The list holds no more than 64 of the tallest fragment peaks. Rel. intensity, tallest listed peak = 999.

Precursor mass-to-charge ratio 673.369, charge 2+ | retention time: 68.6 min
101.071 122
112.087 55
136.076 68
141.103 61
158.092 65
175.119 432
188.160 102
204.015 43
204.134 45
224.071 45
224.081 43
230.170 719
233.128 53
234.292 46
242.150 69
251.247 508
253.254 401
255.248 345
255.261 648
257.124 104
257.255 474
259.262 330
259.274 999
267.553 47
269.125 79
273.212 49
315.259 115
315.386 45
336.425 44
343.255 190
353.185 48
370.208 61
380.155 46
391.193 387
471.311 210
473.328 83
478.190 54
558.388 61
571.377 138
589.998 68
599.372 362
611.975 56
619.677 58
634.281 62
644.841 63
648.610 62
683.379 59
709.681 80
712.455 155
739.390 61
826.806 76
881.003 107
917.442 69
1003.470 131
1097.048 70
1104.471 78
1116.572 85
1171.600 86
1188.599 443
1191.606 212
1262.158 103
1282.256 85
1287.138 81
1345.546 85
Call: (tmt)-IQQIQDSER
Estimated probability: 98%
Alternative assignments: none
Monoisotopic mass: 1344.7200 Da
Bonds covered: 6 of 8
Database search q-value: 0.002
Protein match: Receptor-interacting serine/threonine-protein kinase 1 (MGAL_10B040088, A0A8B6D6Q9)
Species: Mytilus galloprovincialis
Precursor neutral mass: 1344.723 Da
Stretches of unproven order: Q5-D6, S7-E8
Peak assignments: 101.071 imm. Q; 112.087 imm. R-NH3; 158.092 y1-NH3; 175.119 y1; 230.170 whole tag; 315.259 a1; 343.255 b1; 370.208 int. QQI; 391.193 y3; 471.311 b2; 571.377 a3; 599.372 b3; 634.281 y5; 712.455 b4; 1003.470 y8; 1171.600 b8

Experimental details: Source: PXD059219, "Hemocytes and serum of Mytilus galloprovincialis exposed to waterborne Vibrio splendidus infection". The sample was taken from Mytilus galloprovincialis. The peptides result from digestion with trypsin. Mass spectrometer: LTQ Orbitrap Elite.